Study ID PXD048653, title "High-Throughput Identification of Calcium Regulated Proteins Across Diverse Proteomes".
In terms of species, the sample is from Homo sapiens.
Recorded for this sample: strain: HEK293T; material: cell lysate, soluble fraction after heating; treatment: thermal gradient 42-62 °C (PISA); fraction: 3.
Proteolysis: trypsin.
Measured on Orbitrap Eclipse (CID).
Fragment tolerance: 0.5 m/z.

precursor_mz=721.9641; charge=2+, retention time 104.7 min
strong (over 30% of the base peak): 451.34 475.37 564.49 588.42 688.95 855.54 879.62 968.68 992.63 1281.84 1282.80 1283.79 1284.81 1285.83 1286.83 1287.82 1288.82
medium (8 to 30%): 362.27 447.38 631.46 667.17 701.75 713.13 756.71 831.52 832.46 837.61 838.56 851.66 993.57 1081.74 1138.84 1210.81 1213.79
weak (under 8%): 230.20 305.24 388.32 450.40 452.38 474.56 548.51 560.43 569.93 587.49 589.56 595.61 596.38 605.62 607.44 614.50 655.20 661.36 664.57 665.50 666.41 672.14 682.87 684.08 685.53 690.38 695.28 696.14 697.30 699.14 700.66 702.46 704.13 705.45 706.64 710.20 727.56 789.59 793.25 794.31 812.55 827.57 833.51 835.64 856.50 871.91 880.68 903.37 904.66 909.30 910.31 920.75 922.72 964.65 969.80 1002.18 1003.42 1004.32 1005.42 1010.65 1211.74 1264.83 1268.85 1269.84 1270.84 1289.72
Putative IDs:
- [TMTpro]-GIIQYLK[TMTpro] - 0.99
Modified residues: a TMTpro tag on the N-terminus and a TMTpro tag on K7
Explained intensity: 40%
Bonds covered: 6 of 6
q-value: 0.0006
Neutral mass: 1441.914 Da
Annotated peaks:
451.34 y1
564.49 y2
727.56 y3
855.54 y4
968.68 y5
1081.74 y6
362.27 b1
475.37 b2
588.42 b3
879.62 b5
992.63 b6
838.56 y4-NH3
447.38 a2
560.43 a3
851.66 a5
964.65 a6
713.13 parent-H2O++
452.38 y1 13C
589.56 b3 13C
856.50 y4 13C
880.68 b5 13C
969.80 y5 13C
993.57 b6 13C